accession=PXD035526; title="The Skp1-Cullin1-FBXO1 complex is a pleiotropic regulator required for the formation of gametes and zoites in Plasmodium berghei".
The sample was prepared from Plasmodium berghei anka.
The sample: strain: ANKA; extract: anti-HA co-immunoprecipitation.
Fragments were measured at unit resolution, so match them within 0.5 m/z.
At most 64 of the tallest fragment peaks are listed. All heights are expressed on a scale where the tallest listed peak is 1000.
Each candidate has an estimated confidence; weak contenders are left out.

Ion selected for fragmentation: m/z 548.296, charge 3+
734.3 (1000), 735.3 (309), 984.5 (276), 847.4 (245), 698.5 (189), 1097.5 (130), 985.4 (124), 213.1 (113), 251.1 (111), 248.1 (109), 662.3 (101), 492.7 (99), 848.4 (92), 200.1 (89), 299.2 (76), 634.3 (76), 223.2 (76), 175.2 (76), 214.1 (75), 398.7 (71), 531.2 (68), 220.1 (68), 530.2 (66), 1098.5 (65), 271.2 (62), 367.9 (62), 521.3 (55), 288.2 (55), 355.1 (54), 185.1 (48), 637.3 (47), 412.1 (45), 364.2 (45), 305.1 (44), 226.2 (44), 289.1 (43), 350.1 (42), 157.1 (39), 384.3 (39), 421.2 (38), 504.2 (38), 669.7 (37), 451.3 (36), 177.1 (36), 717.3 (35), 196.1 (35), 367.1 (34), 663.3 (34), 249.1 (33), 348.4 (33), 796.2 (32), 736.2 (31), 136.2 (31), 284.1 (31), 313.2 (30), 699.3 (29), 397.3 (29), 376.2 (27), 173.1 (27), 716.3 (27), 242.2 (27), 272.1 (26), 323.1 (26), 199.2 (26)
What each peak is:
451.3,y_3
637.3,y_5
734.3,y_6
847.4,y_7
984.5,y_8
492.7,y_8(2+)
1097.5,y_9
634.3,y_11(2+)
669.7,y_12(2+)
698.5,y_13(2+)
248.1,b_2
305.1,b_3
376.2,b_4
796.2,b_8
398.7,b_8(2+)
716.3,y_6-18
717.3,y_6-17
735.3,y_6 13C
848.4,y_7 13C
985.4,y_8 13C
1098.5,y_9 13C
What it could be: {"SC(+57.02)GAAVLHIPSVLYR": "98%"}
Intensity explained: 59%
Precursor neutral mass: 1641.866 Da